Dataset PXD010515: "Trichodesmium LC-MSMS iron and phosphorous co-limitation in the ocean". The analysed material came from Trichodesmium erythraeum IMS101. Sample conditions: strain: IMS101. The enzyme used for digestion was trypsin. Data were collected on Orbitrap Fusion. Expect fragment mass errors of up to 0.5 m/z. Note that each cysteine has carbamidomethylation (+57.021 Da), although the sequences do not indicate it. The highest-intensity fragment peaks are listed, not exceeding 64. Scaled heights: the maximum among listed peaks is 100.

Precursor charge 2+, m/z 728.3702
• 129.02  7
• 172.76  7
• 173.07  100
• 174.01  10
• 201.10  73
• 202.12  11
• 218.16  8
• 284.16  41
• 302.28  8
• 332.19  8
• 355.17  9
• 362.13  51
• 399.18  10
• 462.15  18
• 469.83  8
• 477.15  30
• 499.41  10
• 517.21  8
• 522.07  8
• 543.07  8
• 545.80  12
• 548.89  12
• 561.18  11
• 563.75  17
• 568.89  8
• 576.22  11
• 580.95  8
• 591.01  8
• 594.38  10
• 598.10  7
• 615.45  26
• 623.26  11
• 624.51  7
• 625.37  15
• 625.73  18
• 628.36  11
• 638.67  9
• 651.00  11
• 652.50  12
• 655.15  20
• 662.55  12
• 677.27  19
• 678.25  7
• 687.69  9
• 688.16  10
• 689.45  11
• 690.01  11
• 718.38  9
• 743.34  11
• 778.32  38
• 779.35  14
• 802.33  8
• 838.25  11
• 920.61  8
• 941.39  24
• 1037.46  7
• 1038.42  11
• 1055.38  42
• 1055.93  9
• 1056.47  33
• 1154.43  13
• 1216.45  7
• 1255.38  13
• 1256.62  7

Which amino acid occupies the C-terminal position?
Lysine (K)

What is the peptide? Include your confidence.
TVTVNYTTVDGSAK
Estimated confidence: 99%

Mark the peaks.
129.02 -> y1-H2O, 173.07 -> a2, 201.10 -> b2, 218.16 -> y2, 284.16 -> b3-H2O, 362.13 -> y4, 477.15 -> y5, 568.89 -> y11-H2O²⁺, 576.22 -> y6, 628.36 -> y12²⁺, 677.27 -> y7, 778.32 -> y8, 779.35 -> b7, 941.39 -> y9, 1037.46 -> y10-H2O, 1038.42 -> y10-NH3, 1055.38 -> y10, 1154.43 -> y11

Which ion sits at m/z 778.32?
m/z 778.32 corresponds to y8, i.e. the last 8 residues (TTVDGSAK), charge 1+.